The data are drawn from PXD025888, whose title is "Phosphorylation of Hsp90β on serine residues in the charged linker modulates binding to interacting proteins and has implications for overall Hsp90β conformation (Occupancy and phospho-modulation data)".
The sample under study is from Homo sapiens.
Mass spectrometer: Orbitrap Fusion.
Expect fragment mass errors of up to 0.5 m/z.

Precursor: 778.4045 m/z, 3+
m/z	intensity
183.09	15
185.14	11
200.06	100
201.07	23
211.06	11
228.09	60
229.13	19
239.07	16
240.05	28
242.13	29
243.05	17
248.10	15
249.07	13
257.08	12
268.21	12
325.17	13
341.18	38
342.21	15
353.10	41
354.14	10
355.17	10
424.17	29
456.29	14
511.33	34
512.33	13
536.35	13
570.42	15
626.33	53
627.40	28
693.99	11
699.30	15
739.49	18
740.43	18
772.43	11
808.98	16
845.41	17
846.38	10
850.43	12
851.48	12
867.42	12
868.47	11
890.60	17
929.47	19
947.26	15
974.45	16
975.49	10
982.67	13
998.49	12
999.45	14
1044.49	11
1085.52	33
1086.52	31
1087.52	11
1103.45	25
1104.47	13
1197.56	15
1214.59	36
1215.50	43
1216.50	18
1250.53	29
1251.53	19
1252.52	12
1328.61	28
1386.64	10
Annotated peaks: 242.13 is y2 +SK(+8.01), 355.17 is y3 +L, 456.29 is y4 +T, 570.42 is y5 +N, 845.41 is y7 +FQ, 974.45 is y8 +E, 1103.45 is y9 +E, 1250.53 is y10 +F, 1386.64 is y11 +K(+8.01), 693.99 is y11^2, 808.98 is y13^2 +TE, 890.60 is y14^2 +Y, 982.67 is y16^2 +AL, 257.08 is b2 +QQ, 239.07 is b2-18, 240.05 is b2-17, 353.10 is b3-17, 424.17 is b4-17, 536.35 is b5-18, 699.30 is b6-18, 929.47 is b8-18, 947.26 is y15^2 or b8, 772.43 is parent-18^3, 354.14 is b3-17 isotope, 846.38 is y7 isotope, 975.49 is y8 isotope, 1104.47 is y9 isotope, 1251.53 is y10 isotope
Putative peptide: QQLALYTEK(+8.01)FEEFQNTLSK(+8.01) - confident, 99%
Formula: C93[13C]12H161N21[15N]4O34; Monoisotopic mass: 2332.1922 Da; Precursor mass error: -0.2 ppm; Share of listed intensity explained: 37%; Cleavages seen: 13 of 18; Organism: Homo sapiens; Observed mass: 2332.192 Da; Residues the ladder does not order: A4-L5, T7-E8, F13-Q14, S18-K19